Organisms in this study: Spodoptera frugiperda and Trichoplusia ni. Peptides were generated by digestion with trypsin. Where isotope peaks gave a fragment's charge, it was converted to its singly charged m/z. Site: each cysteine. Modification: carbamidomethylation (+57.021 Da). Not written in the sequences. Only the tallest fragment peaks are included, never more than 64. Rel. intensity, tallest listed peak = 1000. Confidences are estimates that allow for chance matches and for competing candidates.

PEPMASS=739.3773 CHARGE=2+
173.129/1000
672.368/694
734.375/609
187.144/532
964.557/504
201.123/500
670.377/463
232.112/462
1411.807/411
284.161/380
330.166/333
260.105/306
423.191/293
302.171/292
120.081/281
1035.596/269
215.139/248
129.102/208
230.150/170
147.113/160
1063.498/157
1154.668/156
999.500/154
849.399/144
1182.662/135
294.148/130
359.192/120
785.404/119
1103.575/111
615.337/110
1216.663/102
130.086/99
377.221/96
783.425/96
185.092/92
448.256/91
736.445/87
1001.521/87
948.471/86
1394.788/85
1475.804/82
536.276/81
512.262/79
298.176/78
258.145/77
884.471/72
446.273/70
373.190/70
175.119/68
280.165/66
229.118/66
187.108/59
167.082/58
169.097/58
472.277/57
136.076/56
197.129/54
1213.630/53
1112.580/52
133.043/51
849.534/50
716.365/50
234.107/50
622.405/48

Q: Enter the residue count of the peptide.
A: The peptide is 13 residues long.

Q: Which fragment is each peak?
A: 147.113 (y1+ +K), 423.191 (y3+ +M(ox)E), 536.276 (y4+ +I), 734.375 (y6+ +PT), 849.399 (y7+ +D), 948.471 (y8+ +V), 1063.498 (y9+ +D), 201.123 (b2+ +SI), 302.171 (b3+ +T), 129.102 (y1-H2O+), 130.086 (y1-NH3+), 258.145 (y2-H2O+), 359.192 (y3-CH4SO+), 472.277 (y4-CH4SO+), 670.377 (y6-CH4SO+), 716.365 (y6-H2O+), 785.404 (y7-CH4SO+), 884.471 (y8-CH4SO+), 999.500 (y9-CH4SO+), 1112.580 (y10-CH4SO+), 1213.630 (y11-CH4SO+), 284.161 (b3-H2O+), 173.129 (a2+), 330.166 (internal-TLD)

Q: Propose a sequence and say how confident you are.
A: SITLDVDPTIM(ox)EK, very strong, 99%

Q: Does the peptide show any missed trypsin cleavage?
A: It has none.

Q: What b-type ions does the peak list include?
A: b2 and b3.